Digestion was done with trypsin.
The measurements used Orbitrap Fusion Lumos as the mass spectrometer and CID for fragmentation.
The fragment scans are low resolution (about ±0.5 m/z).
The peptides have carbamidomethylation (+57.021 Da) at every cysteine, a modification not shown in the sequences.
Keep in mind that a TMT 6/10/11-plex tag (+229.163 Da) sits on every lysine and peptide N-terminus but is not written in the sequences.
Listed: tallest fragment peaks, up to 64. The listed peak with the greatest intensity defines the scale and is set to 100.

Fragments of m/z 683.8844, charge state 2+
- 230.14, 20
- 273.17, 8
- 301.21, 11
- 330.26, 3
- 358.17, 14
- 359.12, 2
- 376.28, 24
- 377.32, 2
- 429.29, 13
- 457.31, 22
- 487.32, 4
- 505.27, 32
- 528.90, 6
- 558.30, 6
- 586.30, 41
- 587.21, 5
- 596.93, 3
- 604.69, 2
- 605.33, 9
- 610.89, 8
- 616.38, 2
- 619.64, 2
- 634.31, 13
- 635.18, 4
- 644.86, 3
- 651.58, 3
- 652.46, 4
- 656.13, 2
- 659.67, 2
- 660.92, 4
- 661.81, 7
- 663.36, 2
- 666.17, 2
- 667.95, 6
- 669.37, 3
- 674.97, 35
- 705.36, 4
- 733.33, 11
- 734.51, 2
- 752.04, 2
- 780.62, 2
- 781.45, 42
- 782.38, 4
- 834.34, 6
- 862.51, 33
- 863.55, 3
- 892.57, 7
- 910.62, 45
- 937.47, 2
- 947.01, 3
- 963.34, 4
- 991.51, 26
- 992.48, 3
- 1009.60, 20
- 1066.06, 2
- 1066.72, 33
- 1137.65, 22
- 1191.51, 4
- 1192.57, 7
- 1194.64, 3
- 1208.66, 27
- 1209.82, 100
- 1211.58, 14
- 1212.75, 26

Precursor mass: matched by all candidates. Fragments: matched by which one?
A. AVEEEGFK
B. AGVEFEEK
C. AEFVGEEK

Answer: B

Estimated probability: 0.99
Explained peaks:
mz,ion
273.17,a(1)
301.21,b(1)
330.26,a(2)
358.17,b(2)
359.12,b(2) M+1
376.28,y(1)
377.32,y(1) M+1
429.29,a(3)
457.31,b(3)
487.32,y(2)-H2O
505.27,y(2)
586.30,b(4)
587.21,b(4) M+1
616.38,y(3)-H2O
634.31,y(3)
635.18,y(3) M+1
674.97,parent-H2O++
733.33,b(5)
734.51,b(5) M+1
781.45,y(4)
782.38,y(4) M+1
862.51,b(6)
863.55,b(6) M+1
892.57,y(5)-H2O
910.62,y(5)
991.51,b(7)
1009.60,y(6)
1066.72,y(7)